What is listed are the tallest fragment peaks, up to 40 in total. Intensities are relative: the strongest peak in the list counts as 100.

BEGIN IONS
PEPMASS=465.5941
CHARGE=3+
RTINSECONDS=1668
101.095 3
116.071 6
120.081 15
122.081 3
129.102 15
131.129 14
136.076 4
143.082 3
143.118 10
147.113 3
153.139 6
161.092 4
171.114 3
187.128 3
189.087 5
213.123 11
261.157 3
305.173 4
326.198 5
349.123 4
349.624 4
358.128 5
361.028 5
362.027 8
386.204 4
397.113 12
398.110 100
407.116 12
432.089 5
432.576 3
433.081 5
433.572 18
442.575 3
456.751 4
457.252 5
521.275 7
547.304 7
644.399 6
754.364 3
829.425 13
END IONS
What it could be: {"STLPSKIFPYNK": "highly likely, 90%"}
Mods: none
Chemical formula: C66H103N15O18
Intensity explained: 18%
Backbone bonds with an ion: 5 of 11
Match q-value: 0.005
Observed mass: 1393.760 Da
Order taken from the database: S1-T2, P4-F8, P9-Y10
Peak identities:
120.08 immonium F
129.10 y1-18
547.30 y9^2+
521.28 y4
189.09 b2
161.09 a2
136.08 immonium Y
147.11 y1
261.16 y2

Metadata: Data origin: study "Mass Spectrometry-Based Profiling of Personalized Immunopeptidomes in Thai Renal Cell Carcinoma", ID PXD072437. Biological source: Homo sapiens. Digestion protocol: none (no protease). Measurements were performed with Q Exactive HF as the instrument.